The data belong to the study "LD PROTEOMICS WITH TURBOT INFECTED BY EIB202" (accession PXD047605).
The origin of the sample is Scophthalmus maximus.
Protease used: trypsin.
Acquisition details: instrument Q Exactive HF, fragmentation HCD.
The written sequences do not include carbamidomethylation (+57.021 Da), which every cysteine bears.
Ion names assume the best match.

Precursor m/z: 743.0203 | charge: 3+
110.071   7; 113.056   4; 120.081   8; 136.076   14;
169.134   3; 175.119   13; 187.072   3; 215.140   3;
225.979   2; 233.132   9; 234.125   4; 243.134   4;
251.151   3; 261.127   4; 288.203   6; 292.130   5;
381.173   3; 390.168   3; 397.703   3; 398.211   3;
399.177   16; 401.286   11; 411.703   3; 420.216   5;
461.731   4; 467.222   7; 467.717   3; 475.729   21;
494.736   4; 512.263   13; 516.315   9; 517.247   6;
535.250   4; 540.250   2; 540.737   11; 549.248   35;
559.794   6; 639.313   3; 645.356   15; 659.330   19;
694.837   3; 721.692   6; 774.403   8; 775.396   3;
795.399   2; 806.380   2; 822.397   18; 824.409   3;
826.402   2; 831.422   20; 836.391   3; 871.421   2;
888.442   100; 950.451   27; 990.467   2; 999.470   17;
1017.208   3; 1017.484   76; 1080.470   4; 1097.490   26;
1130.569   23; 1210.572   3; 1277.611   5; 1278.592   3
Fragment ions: imm. H = 110.071 | imm. F = 120.081 | imm. Y = 136.076 | y1 = 175.119 | int(EG) = 187.072 | int(IE-CO) = 215.140 | int(M[Oxidation]I-CO) = 233.132 | a2 = 234.125 | int(IE) = 243.134 | int(HI) = 251.151 | int(M[Oxidation]I) = 261.127 | y2 = 288.203 | int(YQ) = 292.130 | int(M[Oxidation]IE) = 390.168 | b3 = 399.177 | y3 = 401.286 | b6²⁺ = 411.703 | b7²⁺ = 475.729 | b4 = 512.263 | y4 = 516.315 | b8-NH3²⁺ = 540.737 | b8²⁺ = 549.248 | y11²⁺ = 639.313 | y5 = 645.356 | b5 = 659.330 | prec-CH4SO³⁺ = 721.692 | y6 = 774.403 | b6 = 822.397 | y7 = 831.422 | y8-NH3 = 871.421 | y8 = 888.442 | b7 = 950.451 | y9-H2O = 999.470 | y9 = 1017.484 | b8-NH3 = 1080.470 | b8 = 1097.490 | y10 = 1130.569 | b9 = 1210.572 | y11 = 1277.611
Sequence: NFHIFYQM[Oxidation]IEGGEEDLLR (firm, 99%)
Elemental formula: C100H147N25O31S; Calculated mass: 2226.0416 Da; Mass error: -1.1 ppm; Intensity explained: 87%; Bonds covered: 15 of 17; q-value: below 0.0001